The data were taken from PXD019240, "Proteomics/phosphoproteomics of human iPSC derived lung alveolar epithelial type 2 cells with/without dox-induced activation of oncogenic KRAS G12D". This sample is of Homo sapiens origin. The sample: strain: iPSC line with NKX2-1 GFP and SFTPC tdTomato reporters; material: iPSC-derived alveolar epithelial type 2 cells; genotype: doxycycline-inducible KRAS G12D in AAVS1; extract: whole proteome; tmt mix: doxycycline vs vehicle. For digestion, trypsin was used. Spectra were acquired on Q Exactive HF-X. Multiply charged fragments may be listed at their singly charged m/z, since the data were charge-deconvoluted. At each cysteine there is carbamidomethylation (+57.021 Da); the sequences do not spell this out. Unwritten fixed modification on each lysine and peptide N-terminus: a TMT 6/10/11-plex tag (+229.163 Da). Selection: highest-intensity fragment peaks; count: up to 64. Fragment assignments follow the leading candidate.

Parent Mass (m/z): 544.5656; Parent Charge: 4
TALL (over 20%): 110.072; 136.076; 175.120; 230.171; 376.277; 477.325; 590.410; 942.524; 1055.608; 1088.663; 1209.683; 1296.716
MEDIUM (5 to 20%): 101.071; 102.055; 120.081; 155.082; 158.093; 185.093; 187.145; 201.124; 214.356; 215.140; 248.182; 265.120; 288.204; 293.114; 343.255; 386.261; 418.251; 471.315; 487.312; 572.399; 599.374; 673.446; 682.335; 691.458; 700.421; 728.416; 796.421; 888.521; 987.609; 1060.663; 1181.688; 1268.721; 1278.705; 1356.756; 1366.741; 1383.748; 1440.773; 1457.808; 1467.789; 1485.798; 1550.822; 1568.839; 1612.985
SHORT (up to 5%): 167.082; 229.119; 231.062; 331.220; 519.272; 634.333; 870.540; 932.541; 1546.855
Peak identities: {"y1 +K": 376.277, "y2 +T": 477.325, "y3 +L": 590.410, "y4 +T": 691.458, "b1 +T": 331.220, "b2 +S": 418.251, "b7": 942.524, "b8 +L": 1055.608, "b10 +PG": 1209.683, "b11 +S": 1296.716, "b12 +S": 1383.748, "y3-H2O": 572.399, "y4-H2O": 673.446, "b11-H2O": 1278.705, "a3": 487.312, "a10": 1181.688, "a11": 1268.721, "int. PG": 155.082, "int. SP-H2O": 167.082, "int. SP": 185.093, "int. TL-CO": 187.145, "int. DL-CO": 201.124, "int. TL": 215.140, "int. DL": 229.119, "whole tag": 230.171}
Top hit: TSPGRVDLPGSSTTLTK, 99%
Mods: only the fixed ones; Molecular formula: C88[13C]8H165N23[15N]2O31; Bond coverage: 11 of 16; Precursor neutral mass: 2174.233 Da; Residues the ladder does not order: P3-D7, P9-G10